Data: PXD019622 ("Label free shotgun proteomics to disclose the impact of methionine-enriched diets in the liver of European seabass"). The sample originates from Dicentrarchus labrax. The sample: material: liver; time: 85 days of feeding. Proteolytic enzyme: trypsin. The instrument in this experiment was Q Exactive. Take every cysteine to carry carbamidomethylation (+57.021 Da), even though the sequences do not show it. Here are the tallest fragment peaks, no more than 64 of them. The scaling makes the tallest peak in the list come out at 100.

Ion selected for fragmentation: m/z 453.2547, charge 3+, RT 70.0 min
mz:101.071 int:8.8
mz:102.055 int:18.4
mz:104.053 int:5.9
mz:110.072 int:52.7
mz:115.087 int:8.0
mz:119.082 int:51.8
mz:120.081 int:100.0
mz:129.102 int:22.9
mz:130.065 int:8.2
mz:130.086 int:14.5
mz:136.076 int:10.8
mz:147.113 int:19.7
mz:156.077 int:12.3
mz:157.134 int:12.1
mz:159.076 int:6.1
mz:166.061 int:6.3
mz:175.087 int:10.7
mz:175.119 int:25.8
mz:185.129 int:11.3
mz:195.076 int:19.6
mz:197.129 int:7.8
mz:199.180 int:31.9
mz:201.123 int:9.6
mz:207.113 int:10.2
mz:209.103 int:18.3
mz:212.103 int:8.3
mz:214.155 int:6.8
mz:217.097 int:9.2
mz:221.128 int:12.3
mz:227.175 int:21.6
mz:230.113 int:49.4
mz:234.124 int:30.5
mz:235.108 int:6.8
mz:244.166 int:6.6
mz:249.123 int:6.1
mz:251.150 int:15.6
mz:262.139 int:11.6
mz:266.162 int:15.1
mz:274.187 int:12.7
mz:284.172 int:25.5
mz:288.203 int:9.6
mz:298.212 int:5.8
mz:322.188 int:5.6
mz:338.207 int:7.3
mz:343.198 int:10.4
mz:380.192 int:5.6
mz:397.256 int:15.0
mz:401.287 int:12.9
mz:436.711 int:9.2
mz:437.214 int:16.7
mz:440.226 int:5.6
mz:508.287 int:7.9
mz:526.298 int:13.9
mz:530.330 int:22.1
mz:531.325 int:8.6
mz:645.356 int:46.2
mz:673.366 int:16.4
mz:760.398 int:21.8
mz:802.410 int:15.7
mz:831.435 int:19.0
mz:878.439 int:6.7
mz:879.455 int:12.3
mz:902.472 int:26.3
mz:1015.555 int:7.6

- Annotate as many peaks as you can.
  101.071 → imm. Q
102.055 → imm. E
110.072 → imm. H
120.081 → imm. F
129.102 → y(1)-H2O+
130.086 → y(1)-NH3+
147.113 → y(1)+
212.103 → b(2)-H2O+
230.113 → b(2)+
266.162 → y(2)-H2O+
284.172 → y(2)+
298.212 → internal ILA
343.198 → b(3)+
380.192 → internal ELH
397.256 → y(3)+
508.287 → y(9)++
526.298 → y(4)+
673.366 → y(5)+
760.398 → y(6)+
831.435 → y(7)+
902.472 → y(8)+
1015.555 → y(9)+

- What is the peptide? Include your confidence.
  TQILAASFELHK 0.99
Probably co-isolated: AHLDIETFTMDKEVR [z=4] - y(1)+ 175.119, b(2)+ 209.103, y(2)+ 274.187, b(3)+ 322.188, b(4)+ 437.214, y(4)+ 531.325, y(7)+ 878.439